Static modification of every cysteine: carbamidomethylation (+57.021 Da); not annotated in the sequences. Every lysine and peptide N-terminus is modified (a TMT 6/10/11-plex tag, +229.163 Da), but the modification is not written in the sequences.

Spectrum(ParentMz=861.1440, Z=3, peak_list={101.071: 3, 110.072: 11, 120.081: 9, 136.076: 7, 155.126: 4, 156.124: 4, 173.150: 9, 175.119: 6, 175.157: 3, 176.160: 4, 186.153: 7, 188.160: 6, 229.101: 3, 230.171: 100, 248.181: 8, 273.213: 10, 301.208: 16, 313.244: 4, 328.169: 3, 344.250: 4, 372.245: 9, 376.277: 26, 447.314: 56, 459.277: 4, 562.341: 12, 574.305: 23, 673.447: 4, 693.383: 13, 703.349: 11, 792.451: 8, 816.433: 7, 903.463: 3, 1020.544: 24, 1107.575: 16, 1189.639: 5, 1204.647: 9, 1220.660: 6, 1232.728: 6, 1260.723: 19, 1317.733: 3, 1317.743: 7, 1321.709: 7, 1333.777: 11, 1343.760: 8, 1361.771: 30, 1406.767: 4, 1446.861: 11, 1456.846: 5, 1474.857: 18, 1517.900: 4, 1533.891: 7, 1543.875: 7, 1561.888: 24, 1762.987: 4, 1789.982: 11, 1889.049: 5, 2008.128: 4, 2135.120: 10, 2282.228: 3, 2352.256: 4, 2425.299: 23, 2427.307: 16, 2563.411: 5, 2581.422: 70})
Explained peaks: {"int(PM)": 229.101, "intact tag": 230.171, "a1": 273.213, "b1": 301.208, "int(PMV)": 328.169, "a2": 344.250, "b2": 372.245, "y1": 376.277, "y2": 447.314, "b3": 459.277, "y3": 562.341, "b4": 574.305, "y4": 693.383, "b5": 703.349, "y5": 792.451, "b6": 816.433, "b7": 903.463, "y7": 1020.544, "y8": 1107.575, "y9": 1220.660, "a8": 1232.728, "b8": 1260.723, "y10": 1321.709, "a9": 1333.777, "b9-H2O": 1343.760, "b9": 1361.771, "a10": 1446.861, "b10-H2O": 1456.846, "b10": 1474.857, "a11": 1533.891, "b11-H2O": 1543.875, "b11": 1561.888, "b13": 1789.982, "b14": 1889.049, "y14": 2008.128, "b16": 2135.120, "prec": 2581.422}
Match: AASDELSKTISPMVMDAK (0.99)
PTMs: only the fixed ones
Precursor mass error: -0.4 ppm
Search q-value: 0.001
Protein match: Vinculin (VCL, P18206)
Order not fixed by the main ion series: P12-M13

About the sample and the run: Organism of origin: Homo sapiens. Recorded for this sample: strain: iPSC line with NKX2-1 GFP and SFTPC tdTomato reporters; material: iPSC-derived alveolar epithelial type 2 cells; genotype: doxycycline-inducible KRAS G12D in AAVS1; extract: whole proteome; tmt mix: doxycycline vs vehicle. The peptides come from proteins digested with trypsin. Data acquired on Q Exactive HF-X. The software merged each recognised isotope cluster into one peak at charge 1.